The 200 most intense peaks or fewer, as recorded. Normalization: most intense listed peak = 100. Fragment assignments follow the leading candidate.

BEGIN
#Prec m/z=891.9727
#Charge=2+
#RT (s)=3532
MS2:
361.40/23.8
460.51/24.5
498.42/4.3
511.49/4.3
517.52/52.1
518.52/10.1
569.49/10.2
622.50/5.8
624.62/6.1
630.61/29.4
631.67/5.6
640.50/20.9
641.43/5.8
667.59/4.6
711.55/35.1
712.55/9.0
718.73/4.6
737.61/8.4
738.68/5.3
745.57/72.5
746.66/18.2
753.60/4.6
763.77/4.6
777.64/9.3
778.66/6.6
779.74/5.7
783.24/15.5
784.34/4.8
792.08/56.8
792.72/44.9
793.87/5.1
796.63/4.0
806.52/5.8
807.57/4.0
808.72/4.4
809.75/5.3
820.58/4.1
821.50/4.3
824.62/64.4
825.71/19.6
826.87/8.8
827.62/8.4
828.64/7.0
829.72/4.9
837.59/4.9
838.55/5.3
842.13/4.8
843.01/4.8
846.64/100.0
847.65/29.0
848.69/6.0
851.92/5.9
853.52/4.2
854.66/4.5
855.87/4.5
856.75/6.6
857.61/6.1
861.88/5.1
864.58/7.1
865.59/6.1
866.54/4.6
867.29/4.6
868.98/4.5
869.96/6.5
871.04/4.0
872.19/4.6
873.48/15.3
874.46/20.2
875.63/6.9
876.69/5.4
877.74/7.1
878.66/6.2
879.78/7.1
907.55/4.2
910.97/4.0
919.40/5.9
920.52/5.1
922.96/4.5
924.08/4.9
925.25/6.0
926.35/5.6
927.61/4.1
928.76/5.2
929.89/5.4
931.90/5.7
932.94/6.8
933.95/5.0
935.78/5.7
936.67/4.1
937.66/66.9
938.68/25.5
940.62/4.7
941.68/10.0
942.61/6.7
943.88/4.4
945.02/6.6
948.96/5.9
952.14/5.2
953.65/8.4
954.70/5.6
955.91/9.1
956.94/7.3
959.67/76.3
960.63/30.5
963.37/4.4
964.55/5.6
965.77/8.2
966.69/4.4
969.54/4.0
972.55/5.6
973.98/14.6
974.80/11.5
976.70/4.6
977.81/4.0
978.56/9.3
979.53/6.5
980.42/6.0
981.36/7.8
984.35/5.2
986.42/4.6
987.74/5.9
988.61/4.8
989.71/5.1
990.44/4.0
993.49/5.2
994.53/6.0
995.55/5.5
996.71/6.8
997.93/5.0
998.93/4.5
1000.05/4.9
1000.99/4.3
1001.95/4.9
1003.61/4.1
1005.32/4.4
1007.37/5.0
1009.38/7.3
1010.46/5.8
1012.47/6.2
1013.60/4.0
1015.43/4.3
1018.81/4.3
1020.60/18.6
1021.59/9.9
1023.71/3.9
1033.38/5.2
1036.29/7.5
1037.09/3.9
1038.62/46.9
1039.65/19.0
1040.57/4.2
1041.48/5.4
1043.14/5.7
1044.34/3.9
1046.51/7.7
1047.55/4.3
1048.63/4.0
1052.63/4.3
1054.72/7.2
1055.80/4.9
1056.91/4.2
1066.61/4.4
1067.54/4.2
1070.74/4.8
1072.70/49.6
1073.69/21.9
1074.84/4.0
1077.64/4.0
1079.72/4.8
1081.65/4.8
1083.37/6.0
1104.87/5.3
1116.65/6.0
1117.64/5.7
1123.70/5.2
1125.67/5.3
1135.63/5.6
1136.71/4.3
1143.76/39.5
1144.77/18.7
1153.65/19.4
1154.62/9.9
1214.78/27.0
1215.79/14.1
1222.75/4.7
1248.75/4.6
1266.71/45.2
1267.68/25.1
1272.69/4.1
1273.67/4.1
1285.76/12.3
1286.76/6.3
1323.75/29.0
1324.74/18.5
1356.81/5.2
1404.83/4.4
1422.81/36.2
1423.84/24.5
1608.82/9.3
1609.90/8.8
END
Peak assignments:
- y2 +WR, 361.40
- y3 +V, 460.51
- y4 +G, 517.52
- y5 +I, 630.61
- y6 +D, 745.57
- y7 +T, 846.64
- y8 +L, 959.67
- y9 +L, 1072.70
- y10 +A, 1143.76
- y11 +A, 1214.78
- y12 +A, 1285.76
- y15 2+ +PEA, 792.08
- b5, 498.42
- b6 +A, 569.49
- b7 +A, 640.50
- b8 +A, 711.55
- b9 +L, 824.62
- b10 +L, 937.66
- b11 +T, 1038.62
- b12 +D, 1153.65
- b13 +I, 1266.71
- b14 +G, 1323.75
- b15 +V, 1422.81
- b16 +W, 1608.82
- y8-H2O, 941.68
- y15-H2O 2+, 783.24
- b7-H2O, 622.50
- b9-H2O, 806.52
- b11-H2O, 1020.60
- y4 M+1, 518.52
- y5 M+1, 631.67
- b7 M+1, 641.43
- b8 M+1, 712.55
- y6 M+1, 746.66
- b9 M+1, 825.71
- y7 M+1, 847.65
- b10 M+1, 938.68
- y8 M+1, 960.63
- b11-H2O M+1, 1021.59
- b11 M+1, 1039.65
- y9 M+1, 1073.69
- y10 M+1, 1144.77
- b12 M+1, 1154.62
- y11 M+1, 1215.79
- b13 M+1, 1267.68
- y12 M+1, 1286.76
- b14 M+1, 1324.74
- b15 M+1, 1423.84
- b16 M+1, 1609.90
Candidate: AEPEAAAALLTDIGVWR
Match confidence: 99%
Other contenders: none
Elemental formula: C80H127N21O25 | Calculated monoisotopic mass: 1781.9312 Da | Mass error: -0.2 ppm | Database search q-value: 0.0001 | Measured neutral mass: 1781.931 Da

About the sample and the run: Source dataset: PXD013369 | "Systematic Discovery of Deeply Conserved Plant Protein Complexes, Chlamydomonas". Species of origin: Chlamydomonas reinhardtii. Co-fractionation mass spectrometry (CF-MS) of Chlamydomonas reinhardtii native protein extracts, used to find conserved plant protein complexes. Whole-organism extract of strain UTEX 90 was separated by size exclusion and by ion exchange chromatography. An attempted nuclear extract of the cell-wall-less strain UTEX 2337 was separated by size exclusion. Each fraction was analysed by LC-MS/MS. Conditions of this sample: run type: fraction series; material: whole cells; fraction: 50. Digestion was done with trypsin. The peptide ions were fragmented by CID. Fragment tolerance: 0.5 m/z.